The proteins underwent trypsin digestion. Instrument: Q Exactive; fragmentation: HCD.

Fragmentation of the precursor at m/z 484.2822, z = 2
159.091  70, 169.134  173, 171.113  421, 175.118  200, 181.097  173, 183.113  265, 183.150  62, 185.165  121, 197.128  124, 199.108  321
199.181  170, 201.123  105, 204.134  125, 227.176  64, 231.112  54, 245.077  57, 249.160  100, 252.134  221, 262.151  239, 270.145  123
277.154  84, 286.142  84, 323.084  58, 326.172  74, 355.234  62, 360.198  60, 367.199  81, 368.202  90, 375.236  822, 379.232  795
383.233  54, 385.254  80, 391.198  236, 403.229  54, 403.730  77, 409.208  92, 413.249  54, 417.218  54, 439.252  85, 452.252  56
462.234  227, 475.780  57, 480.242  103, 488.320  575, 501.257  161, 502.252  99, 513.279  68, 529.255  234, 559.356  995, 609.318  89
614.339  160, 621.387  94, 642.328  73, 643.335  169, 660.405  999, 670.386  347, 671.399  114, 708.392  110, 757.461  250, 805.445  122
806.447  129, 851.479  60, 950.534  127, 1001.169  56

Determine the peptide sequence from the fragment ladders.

The 2+ precursor at m/z 484.2822 corresponds to a neutral mass of 966.550 Da.

y series | from C-terminus | start H2O + H+ (19.018):
y1 175.118: +156.100 = R
y2 262.151: +87.033 = S
y3 375.236: +113.085 = L/I
y4 488.320: +113.084 = L/I
y5 559.356: +71.036 = A
y6 660.405: +101.049 = T
y7 757.461: +97.056 = P
From the last y ion to the intact peptide (MH+): 210.10 = a gap, left open

Reading the b ions from the N-terminus, with a proton (1.007) as the start:
b? 409.208: +408.201 = a gap, left open
b? 480.242: +71.034 = A

That gives <210.10>PTALLSR; these steps do not settle the rest. L is written for L/I.

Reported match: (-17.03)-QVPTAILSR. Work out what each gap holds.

210.10: (-17.03)-QV, 210.100 by calculation
Its calculated mass is 966.550 Da, and the precursor gives 966.550.

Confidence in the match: 99%
Marked peaks: 169.134 -> internal VP-CO, 171.113 -> internal PT-CO, 175.118 -> y1, 181.097 -> internal PT-H2O, 183.113 -> a2, 197.128 -> internal VP, 199.108 -> internal PT, 199.181 -> internal IL-CO, 201.123 -> internal LS, 227.176 -> internal IL, 252.134 -> internal PTA-H2O, 262.151 -> y2, 270.145 -> internal PTA, 375.236 -> y3, 379.232 -> y7++, 391.198 -> b4-H2O, 409.208 -> b4, 452.252 -> a5, 462.234 -> b5-H2O, 480.242 -> b5, 488.320 -> y4, 559.356 -> y5, 660.405 -> y6, 757.461 -> y7